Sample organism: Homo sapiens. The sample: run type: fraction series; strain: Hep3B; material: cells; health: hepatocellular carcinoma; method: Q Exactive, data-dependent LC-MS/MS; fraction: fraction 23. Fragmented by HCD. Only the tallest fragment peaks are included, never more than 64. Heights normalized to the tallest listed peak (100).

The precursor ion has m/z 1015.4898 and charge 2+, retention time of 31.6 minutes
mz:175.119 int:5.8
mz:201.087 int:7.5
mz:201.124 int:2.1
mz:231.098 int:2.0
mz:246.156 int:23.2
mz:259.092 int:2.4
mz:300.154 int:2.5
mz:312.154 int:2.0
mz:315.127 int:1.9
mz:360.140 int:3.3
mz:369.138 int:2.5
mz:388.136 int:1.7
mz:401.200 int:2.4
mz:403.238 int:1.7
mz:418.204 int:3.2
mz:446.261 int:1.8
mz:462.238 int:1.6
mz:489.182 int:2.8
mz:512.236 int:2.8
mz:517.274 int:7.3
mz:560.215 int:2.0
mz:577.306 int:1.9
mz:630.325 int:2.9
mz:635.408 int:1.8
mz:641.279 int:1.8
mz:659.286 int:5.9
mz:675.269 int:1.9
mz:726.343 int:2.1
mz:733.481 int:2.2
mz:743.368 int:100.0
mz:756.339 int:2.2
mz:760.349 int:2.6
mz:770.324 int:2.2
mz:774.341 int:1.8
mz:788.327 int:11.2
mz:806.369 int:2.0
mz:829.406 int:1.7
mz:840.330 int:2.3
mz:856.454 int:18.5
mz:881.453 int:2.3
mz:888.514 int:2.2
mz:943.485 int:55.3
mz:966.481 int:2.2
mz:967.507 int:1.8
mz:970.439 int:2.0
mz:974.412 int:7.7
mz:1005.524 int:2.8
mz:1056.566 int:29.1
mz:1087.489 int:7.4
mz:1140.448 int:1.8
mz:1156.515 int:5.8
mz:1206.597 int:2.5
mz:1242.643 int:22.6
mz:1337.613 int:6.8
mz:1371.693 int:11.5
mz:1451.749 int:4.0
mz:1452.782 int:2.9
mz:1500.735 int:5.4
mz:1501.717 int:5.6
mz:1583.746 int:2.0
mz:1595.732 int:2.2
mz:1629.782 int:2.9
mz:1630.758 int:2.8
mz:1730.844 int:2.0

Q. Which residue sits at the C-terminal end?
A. Arginine (R)

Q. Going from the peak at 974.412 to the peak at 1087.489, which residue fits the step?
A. The peaks are 113.077 apart, matching leucine or isoleucine (L/I) with residue mass 113.084.

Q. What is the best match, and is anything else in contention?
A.
1. AEVTEEEWLSIPEVGDAR	99%

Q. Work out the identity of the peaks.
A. 175.119 y1, 246.156 y2, 418.204 y4, 517.274 y5, 743.368 y7, 856.454 y8, 943.485 y9, 1056.566 y10, 1242.643 y11, 1371.693 y12, 1500.735 y13, 1629.782 y14, 1730.844 y15, 201.087 b2, 300.154 b3, 401.200 b4, 659.286 b6, 788.327 b7, 974.412 b8, 1087.489 b9, 726.343 y7-17, 512.236 b5-18, 641.279 b6-18, 770.324 b7-18, 1156.515 b10-18, 201.124 VT internal, 231.098 TE internal, 259.092 EE internal, 360.140 TEE internal, 388.136 EEE internal, 489.182 TEEE internal

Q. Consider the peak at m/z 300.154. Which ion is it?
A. The peak at m/z 300.154 belongs to b3, i.e. the first 3 residues (AEV), charge 1+.

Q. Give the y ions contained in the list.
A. y1, y2, y4, y5, y7, y8, y9, y10, y11, y12, y13, y14 and y15.

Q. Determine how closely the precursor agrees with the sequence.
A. Expected m/z 1015.4893; deviation +0.5 ppm.

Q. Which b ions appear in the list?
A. b2, b3, b4, b6, b7, b8 and b9.